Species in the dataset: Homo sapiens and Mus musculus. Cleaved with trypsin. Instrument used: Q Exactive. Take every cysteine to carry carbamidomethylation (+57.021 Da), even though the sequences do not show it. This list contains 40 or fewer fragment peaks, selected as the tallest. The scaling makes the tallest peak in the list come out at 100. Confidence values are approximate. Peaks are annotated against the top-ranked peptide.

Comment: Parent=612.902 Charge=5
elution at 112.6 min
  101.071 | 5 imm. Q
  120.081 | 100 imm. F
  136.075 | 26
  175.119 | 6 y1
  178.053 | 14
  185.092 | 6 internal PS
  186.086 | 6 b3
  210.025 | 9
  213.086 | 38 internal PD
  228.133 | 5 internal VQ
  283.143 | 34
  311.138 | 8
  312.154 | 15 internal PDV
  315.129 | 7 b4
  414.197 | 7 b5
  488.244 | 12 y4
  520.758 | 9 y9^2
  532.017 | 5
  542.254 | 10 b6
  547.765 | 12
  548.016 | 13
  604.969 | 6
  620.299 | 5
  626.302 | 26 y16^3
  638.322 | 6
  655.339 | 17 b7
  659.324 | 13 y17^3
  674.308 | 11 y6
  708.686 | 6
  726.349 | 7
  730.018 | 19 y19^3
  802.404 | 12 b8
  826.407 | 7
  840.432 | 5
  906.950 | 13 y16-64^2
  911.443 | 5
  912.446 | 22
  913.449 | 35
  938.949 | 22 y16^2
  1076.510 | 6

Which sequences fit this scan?
GGAEVQIFAPDVPQM(ox)HVIDHTKGEPSER
Probability correct: 99%

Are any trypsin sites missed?
1 (after K22).

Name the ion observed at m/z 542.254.
The peak at m/z 542.254 belongs to b6, i.e. the first 6 residues (GGAEVQ), charge 1+.